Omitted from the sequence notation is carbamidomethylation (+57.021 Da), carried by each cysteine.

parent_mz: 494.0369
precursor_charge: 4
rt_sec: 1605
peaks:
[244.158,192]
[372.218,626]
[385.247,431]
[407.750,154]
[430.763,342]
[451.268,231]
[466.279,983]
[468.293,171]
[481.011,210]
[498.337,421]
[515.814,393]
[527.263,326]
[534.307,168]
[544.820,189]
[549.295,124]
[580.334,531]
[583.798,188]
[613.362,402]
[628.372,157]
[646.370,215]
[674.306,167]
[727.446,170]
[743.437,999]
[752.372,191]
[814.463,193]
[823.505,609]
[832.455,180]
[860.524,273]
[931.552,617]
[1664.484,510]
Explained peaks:
372.22,y6^2
430.76,b8^2
466.28,b9^2
515.81,b10^2
580.33,b11^2
628.37,y5-H2O
646.37,y5
743.44,y6
814.46,y7
860.52,b8
931.55,b9
Best candidate: ATHLRPIAAVEAPEKIEK, very likely, 90%
Modifications: none | Molecular formula: C88H149N25O26 | Calculated monoisotopic mass: 1972.1106 Da | Precursor mass error: +4.0 ppm | Explained intensity: 51% | Cleavages seen: 6 of 17 | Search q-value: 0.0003 | Observed mass: 1972.118 Da

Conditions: Sample source (organism): Arabidopsis thaliana. The digestion used trypsin. Instrument = Q Exactive.